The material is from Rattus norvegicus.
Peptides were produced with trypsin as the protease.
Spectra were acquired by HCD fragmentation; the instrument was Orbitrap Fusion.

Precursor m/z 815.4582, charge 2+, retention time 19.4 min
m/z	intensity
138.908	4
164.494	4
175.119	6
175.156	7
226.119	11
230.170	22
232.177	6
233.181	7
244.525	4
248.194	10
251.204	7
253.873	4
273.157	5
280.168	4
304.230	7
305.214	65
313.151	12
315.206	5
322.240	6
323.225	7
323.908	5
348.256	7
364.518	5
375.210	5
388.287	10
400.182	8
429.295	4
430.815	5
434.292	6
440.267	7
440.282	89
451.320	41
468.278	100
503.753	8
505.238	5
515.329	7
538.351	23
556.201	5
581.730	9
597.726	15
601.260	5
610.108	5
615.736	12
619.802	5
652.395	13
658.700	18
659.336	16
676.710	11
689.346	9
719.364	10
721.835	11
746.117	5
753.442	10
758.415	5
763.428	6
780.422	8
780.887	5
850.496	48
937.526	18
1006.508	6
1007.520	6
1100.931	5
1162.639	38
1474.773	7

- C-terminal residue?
  Lysine (K).

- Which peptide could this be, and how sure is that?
  [+304.2071]-YPQSPTNSK[+304.2071]
Match probability: 0.99
Close rivals: none

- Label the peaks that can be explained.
  468.278,b1
440.282,a1
305.214,cleaved tag
850.496,y5
451.320,y1
1162.639,y8
538.351,y2
937.526,y6
652.395,y3
313.151,internal PQS
226.119,internal PQ
753.442,y4
400.182,internal SPTN
780.422,b4
434.292,y1-NH3

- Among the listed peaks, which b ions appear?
  b1 and b4.

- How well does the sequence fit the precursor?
  With a calculated m/z of 815.4582, the error comes to 0.0 ppm.

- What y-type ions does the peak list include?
  y1, y2, y3, y4, y5, y6 and y8.

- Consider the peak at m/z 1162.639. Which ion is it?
  Peak m/z 1162.639 -> y8: the last 8 residues (PQSPTNSK), charge 1+.